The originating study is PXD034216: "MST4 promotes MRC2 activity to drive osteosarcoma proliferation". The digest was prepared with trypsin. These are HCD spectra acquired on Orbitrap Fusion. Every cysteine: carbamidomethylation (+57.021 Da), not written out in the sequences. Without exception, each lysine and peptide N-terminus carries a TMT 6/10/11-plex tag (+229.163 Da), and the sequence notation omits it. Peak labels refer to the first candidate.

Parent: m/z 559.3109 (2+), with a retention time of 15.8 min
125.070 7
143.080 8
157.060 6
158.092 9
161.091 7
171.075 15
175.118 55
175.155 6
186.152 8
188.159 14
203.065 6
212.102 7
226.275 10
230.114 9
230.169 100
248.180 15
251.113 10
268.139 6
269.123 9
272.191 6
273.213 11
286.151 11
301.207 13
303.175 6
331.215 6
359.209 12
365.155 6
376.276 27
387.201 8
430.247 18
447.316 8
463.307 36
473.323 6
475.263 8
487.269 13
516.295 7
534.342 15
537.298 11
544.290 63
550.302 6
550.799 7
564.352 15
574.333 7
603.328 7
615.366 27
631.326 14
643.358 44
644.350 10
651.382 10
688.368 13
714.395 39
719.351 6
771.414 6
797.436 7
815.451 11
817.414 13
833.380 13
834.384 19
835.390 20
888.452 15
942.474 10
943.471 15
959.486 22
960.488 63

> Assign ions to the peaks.
158.09  y1-NH3
175.12  y1
230.17  tag ion
273.21  a1
286.15  y2-NH3
301.21  b1
303.18  y2
387.20  y3-NH3
430.25  b2
475.26  y4
516.30  a3
544.29  b3
550.30  precursor-H2O++
550.80  precursor-NH3++
574.33  y5
615.37  a4
643.36  b4
688.37  y6
714.40  b5
797.44  b6-H2O
815.45  b6
817.41  y7

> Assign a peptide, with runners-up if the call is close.
* AENVATQR (very strong, 99%)

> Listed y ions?
y1, y2, y4, y5, y6 and y7.

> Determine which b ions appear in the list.
b1, b2, b3, b4, b5 and b6.

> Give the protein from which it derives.
Zinc finger protein 106 (ZNF106, Q9H2Y7), residues 927 to 934.

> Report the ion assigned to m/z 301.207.
m/z 301.207 = b1; the first residue (A), charge 1+.